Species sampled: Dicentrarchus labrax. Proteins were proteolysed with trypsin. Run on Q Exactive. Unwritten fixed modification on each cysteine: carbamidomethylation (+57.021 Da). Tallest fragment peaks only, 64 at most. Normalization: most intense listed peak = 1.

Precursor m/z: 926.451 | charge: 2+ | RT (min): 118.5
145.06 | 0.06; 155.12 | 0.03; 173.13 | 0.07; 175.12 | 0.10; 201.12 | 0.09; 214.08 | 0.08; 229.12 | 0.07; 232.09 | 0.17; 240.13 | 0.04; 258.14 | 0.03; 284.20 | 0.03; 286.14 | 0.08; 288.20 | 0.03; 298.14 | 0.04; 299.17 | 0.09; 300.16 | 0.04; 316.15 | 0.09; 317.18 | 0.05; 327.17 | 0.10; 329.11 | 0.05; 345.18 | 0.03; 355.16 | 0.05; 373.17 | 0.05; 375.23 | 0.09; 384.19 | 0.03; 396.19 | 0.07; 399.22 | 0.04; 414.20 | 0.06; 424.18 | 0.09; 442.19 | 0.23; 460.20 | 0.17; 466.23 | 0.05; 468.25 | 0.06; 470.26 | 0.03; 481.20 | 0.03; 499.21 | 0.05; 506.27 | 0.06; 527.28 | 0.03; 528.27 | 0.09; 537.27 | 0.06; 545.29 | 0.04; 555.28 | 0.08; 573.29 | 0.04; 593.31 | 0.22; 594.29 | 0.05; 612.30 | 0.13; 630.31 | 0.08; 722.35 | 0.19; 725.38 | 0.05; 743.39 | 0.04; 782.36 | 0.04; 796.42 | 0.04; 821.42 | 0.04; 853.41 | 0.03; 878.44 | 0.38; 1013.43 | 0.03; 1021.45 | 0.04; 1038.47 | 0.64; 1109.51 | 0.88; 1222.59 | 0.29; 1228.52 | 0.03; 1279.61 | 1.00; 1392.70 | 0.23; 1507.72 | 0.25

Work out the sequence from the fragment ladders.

The 2+ precursor at m/z 926.451 corresponds to a neutral mass of 1850.887 Da.

y ladder as read from the C-terminus, with water plus a proton (19.018) as the base:
y1 175.12: +156.10 = R
y2 288.20: +113.08 = L/I
y3 375.23: +87.03 = S
y4 506.27: +131.04 = M
y5 593.31: +87.04 = S
y6 722.35: +129.04 = E
y7 821.42: +99.07 = V
y8 878.44: +57.02 = G
y9 1038.47: +160.03 = C(+57.02)
y10 1109.51: +71.04 = A
y11 1222.59: +113.08 = L/I
y12 1279.61: +57.02 = G
y13 1392.70: +113.09 = L/I
y14 1507.72: +115.02 = D
From the final y ion to the full peptide (MH+): 344.17 = a gap, left open

In the b series, reading runs from the N-terminus and begins at a proton (1.007):
b2 145.06: +144.05 = a mass that would fit G + S
b3 232.09: +87.03 = S
b4 345.18: +113.09 = L/I
b5 460.20: +115.02 = D
b6 573.29: +113.09 = L/I
b7 630.31: +57.02 = G
b8 743.39: +113.08 = L/I

Sequence with mass gaps: [144.05]SLDLGLACGVESMSLR. L = Leu or Ile.

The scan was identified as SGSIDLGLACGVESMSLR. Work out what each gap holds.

144.05 Da is SG, whose residues add up to 144.053.
Peptide mass: 1850.887 Da (calculated).

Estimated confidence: 99%
Peak assignments: [(145.06, "b2"), (173.13, "int. SI-CO"), (175.12, "y1"), (201.12, "int. SI"), (214.08, "b3-H2O"), (229.12, "int. ID"), (232.09, "b3"), (240.13, "int. GSI-H2O"), (258.14, "int. GSI"), (284.20, "int. LGL"), (286.14, "int. DLG"), (288.20, "y2"), (298.14, "int. SID-H2O"), (316.15, "int. SID"), (317.18, "a4"), (327.17, "b4-H2O"), (345.18, "b4"), (373.17, "int. GSID"), (375.23, "y3"), (399.22, "int. IDLG"), (442.19, "b5-H2O"), (460.20, "b5"), (506.27, "y4"), (545.29, "a6"), (555.28, "b6-H2O"), (573.29, "b6"), (593.31, "y5"), (612.30, "b7-H2O"), (630.31, "b7"), (722.35, "y6"), (725.38, "b8-H2O"), (743.39, "b8"), (796.42, "b9-H2O"), (821.42, "y7"), (878.44, "y8"), (1021.45, "y9-NH3"), (1038.47, "y9"), (1109.51, "y10"), (1222.59, "y11"), (1279.61, "y12"), (1392.70, "y13"), (1507.72, "y14")]